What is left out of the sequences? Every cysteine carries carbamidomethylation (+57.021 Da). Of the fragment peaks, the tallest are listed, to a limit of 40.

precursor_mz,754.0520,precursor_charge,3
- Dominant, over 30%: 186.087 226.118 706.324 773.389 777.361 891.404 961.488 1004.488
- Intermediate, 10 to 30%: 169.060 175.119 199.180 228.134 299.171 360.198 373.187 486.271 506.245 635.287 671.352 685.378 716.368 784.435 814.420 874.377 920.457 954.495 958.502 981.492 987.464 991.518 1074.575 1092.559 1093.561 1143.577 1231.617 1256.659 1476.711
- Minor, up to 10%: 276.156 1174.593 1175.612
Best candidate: GQLPQFIGSTGGLLNAAETEEK - 99%
Molecular formula: C98H158N26O35
Theoretical neutral mass: 2259.1383 Da
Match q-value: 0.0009
Neutral mass: 2259.134 Da
Cleavage: one end was not made by the enzyme
Order not shown by the fragments: G1-Q2, P4-F6, G8-T10, T19-E20, E21-K22
Fragment matches: {"b2+": 186.087, "y8+": 891.404, "y6+": 706.324, "y9+": 1004.488, "y7+": 777.361, "int. PQ": 226.118, "b3+": 299.171, "y4+": 506.245, "b7+": 784.435, "int. PQF": 373.187, "y5+": 635.287, "b2-NH3+": 169.060, "int. LPQF": 486.271, "y19++": 981.492, "b12+": 1143.577, "y12+": 1231.617, "b13+": 1256.659, "b6+": 671.352, "y15+": 1476.711, "int. LN": 228.134, "y8-NH3+": 874.377, "y9-NH3+": 987.464, "y2+": 276.156, "y11+": 1174.593}

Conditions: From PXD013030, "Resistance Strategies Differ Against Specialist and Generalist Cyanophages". Experimental condition: organism: Synechococcus; treatment: cyanophage infection. Protease for the digest: trypsin. Measured on Q Exactive (HCD).